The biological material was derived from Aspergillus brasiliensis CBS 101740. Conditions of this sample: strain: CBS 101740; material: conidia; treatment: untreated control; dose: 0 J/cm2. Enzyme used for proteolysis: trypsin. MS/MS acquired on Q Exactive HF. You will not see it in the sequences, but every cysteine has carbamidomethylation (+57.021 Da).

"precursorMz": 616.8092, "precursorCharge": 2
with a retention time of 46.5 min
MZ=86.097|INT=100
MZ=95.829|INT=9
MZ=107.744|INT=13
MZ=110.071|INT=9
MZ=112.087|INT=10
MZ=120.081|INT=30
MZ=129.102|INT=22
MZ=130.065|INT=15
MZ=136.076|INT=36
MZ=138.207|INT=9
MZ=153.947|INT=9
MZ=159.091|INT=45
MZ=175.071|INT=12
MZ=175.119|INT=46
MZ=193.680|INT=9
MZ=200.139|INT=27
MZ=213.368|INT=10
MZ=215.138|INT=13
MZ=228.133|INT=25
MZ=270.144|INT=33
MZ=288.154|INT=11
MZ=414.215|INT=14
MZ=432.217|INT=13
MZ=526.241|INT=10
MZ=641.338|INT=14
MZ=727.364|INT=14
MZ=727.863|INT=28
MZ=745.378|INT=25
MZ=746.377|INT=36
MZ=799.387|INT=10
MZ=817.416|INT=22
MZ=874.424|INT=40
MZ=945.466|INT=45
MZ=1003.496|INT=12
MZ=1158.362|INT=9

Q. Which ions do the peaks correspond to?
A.
ion	m/z
y1 +R	175.119
y4 +EAG	432.217
y7 +EAL	745.378
y8 +E	874.424
y9 +A	945.466
b2 +SS	175.071
b3 +L	288.154
y4-H2O	414.215
y7-H2O	727.364
b3-H2O	270.144
L/I immonium	86.097
R-NH3 immonium	112.087

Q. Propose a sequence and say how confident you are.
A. SSLAEEALEAGR [0.99]

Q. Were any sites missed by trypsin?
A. No.

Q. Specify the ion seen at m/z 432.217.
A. What appears at m/z 432.217 is y4, namely the last 4 residues (EAGR), charge 1+.